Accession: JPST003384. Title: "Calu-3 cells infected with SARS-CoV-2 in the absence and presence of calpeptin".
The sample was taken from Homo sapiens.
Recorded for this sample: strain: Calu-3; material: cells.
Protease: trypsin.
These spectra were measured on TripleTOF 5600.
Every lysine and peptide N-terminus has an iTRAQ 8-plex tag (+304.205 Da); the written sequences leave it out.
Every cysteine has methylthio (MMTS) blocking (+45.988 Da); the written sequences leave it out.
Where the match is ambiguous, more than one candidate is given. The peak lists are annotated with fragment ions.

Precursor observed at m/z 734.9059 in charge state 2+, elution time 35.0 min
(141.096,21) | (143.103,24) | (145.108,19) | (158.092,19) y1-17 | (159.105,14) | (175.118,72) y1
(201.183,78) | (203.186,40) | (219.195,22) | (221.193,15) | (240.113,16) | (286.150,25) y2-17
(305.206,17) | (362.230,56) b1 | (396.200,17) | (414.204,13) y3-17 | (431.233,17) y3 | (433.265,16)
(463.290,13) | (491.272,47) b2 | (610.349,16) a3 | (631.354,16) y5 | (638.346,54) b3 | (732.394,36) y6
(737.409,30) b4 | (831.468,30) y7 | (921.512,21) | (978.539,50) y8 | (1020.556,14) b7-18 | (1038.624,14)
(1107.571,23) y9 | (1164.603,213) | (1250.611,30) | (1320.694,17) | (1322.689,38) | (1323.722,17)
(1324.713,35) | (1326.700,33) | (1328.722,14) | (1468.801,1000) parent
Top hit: GEFVTTVQQR
Estimated confidence: 99%
Chemical formula: C57[13C]7H105N18[15N]O20 | Monoisotopic mass: 1467.7988 Da | Error: -1.1 ppm | Share of listed intensity explained: 67% | Bonds covered: 7 of 9 | Organism: Homo sapiens | Neutral mass: 1467.797 Da | Residues whose order the peaks leave open: T6-V7